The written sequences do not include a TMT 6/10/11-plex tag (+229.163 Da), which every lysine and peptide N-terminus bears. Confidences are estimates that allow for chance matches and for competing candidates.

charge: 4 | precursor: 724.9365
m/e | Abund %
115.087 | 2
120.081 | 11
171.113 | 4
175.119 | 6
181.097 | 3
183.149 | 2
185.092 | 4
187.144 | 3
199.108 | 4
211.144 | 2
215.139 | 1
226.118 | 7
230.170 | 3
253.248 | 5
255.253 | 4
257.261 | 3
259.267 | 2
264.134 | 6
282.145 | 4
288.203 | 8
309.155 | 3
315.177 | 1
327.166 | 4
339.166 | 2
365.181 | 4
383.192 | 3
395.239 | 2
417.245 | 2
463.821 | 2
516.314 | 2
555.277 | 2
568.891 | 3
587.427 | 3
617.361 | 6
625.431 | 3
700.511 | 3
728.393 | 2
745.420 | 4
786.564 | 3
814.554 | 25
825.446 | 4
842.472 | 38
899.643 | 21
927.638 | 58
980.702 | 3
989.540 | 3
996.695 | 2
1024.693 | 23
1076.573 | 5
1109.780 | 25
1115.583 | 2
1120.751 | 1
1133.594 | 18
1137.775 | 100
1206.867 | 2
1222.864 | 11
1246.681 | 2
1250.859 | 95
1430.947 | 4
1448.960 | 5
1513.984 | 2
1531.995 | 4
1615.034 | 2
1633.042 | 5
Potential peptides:
  KLNLPILPTTTIGSFPQTVELR (high)
Molecular formula: C128[13C]8H228N30[15N]2O36
Calculated mass: 2895.7203 Da
Bond coverage: 19 of 21
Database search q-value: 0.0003
Source protein: 5-methyltetrahydropteroyltriglutamate--homocysteine S-methyltransferase (KIW84_032937, A0A068LJH6)
Measured neutral mass: 2895.717 Da
Ion assignments:
imm. F	120.081
internal-IG	171.113
y1+	175.119
internal-PT-H2O	181.097
internal-LP-CO	183.149
internal-TI-CO	187.144
internal-PT	199.108
internal-LP	211.144
internal-TI	215.139
internal-PQ	226.118
cleaved tag	230.170
y2+	288.203
internal-PQT-H2O	309.155
internal-PQT	327.166
y3+	417.245
y4+	516.314
internal-PQTVE	555.277
b1+	587.427
y5+	617.361
b2+	700.511
y6-NH3+	728.393
y6+	745.420
a3+	786.564
b3+	814.554
y7-NH3+	825.446
y7+	842.472
a4+	899.643
b4+	927.638
y8+	989.540
a5+	996.695
b5+	1024.693
y9+	1076.573
a6+	1109.780
y10-H2O+	1115.583
b6-NH3+	1120.751
y10+	1133.594
b6+	1137.775
a7+	1222.864
y11+	1246.681
b7+	1250.859
b9-H2O+	1430.947
b9+	1448.960
b10-H2O+	1531.995
b11-H2O+	1633.042

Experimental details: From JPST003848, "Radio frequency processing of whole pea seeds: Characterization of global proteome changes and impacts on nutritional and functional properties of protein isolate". Taxonomy: Lathyrus oleraceus subsp. oleraceus. Recorded for this sample: material: seed protein isolate. Digestion enzyme: trypsin. Run on Q Exactive.